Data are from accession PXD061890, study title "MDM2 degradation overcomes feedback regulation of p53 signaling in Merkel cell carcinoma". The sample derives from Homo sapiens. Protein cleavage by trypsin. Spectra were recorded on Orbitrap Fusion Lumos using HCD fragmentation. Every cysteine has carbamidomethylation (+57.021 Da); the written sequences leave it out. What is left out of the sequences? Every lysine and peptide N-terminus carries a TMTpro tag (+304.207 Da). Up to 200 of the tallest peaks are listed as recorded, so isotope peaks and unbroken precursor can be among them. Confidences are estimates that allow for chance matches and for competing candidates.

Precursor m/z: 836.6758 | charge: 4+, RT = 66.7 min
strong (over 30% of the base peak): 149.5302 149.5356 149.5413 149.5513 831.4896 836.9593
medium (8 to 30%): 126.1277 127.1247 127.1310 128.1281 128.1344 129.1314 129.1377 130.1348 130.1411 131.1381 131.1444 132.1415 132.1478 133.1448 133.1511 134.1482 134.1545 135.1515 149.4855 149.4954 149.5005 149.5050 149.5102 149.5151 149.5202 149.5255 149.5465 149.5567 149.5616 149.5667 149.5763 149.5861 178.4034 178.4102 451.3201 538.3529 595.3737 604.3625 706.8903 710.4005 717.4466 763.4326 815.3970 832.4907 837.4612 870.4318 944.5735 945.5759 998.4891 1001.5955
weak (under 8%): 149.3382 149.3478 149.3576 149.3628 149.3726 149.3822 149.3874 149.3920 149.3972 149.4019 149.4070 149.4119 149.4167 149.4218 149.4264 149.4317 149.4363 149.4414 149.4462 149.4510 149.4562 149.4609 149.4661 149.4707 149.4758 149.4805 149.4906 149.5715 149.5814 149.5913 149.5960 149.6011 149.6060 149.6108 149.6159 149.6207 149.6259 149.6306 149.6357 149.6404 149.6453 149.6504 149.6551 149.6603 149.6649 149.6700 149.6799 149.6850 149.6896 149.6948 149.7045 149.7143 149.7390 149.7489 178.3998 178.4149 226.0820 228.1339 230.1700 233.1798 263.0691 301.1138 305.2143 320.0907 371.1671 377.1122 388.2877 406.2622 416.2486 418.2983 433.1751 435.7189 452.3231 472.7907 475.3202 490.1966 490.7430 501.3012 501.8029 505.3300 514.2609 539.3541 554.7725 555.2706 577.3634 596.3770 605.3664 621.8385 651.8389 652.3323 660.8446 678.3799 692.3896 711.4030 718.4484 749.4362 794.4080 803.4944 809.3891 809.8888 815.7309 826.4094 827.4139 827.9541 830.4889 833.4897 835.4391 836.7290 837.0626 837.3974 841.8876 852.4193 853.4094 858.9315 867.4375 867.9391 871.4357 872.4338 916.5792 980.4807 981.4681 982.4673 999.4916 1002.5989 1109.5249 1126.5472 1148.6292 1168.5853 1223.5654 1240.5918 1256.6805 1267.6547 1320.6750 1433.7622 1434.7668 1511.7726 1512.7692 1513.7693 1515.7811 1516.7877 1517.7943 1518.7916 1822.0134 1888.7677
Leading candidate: LGELNIGM[Oxidation]DGLGNEVSALNQQCN[Deamidated]GSK
Confidence in the match: very strong
Elemental formula: C126[13C]14H233N35[15N]4O50S2 | Calculated monoisotopic mass: 3342.6681 Da | Explained intensity: 36% | Backbone bonds with an ion: 18 of 25 | Protein: WD repeat-containing protein 47 (WDR47, O94967) | Protein positions: 483-508 | Species: Homo sapiens
Fragment ions: 126.1277 reporter ion, 127.1247 reporter ion, 127.1310 reporter ion, 128.1281 reporter ion, 128.1344 reporter ion, 129.1314 reporter ion, 129.1377 reporter ion, 130.1348 reporter ion, 130.1411 reporter ion, 131.1381 reporter ion, 131.1444 reporter ion, 132.1415 reporter ion, 132.1478 reporter ion, 133.1448 reporter ion, 133.1511 reporter ion, 134.1482 reporter ion, 134.1545 reporter ion, 135.1515 reporter ion, 228.1339 internal GLG, 301.1138 internal GNE, 305.2143 whole tag, 320.0907 internal GM[Oxidation]D, 371.1671 internal NQQ, 377.1122 internal GM[Oxidation]DG, 418.2983 b1+, 433.1751 internal IGM[Oxidation]D, 435.7189 y5++, 451.3201 y1+, 452.3231 y1+ isotope, 475.3202 b2+, 490.7430 y6-H2O++, 538.3529 y2+, 539.3541 y2+ isotope, 554.7725 y7-H2O++, 555.2706 y7-H2O++ isotope, 577.3634 y3-H2O+, 595.3737 y3+, 596.3770 y3+ isotope, 604.3625 b3+, 605.3664 b3+ isotope, 692.3896 y4-H2O+, 710.4005 y4+, 711.4030 y4+ isotope, 717.4466 b4+, 718.4484 b4+ isotope, 803.4944 a5+, 831.4896 b5+, 832.4907 b5+ isotope, 833.4897 b5+ 2nd isotope, 852.4193 y5-H2O+, 853.4094 y5-NH3+, 870.4318 y5+, 871.4357 y5+ isotope, 872.4338 y5+ 2nd isotope, 916.5792 a6+, 944.5735 b6+, 945.5759 b6+ isotope, 980.4807 y6-H2O+, 981.4681 y6-NH3+, 982.4673 y6-NH3+ isotope, 998.4891 y6+, 999.4916 y6+ isotope, 1001.5955 b7+, 1002.5989 b7+ isotope, 1109.5249 y7-NH3+, 1126.5472 y7+, 1148.6292 b8+, 1223.5654 y8-NH3+, 1240.5918 y8+, 1256.6805 b10-CH4SO+, 1320.6750 b10+, 1433.7622 b11+, 1434.7668 b11+ isotope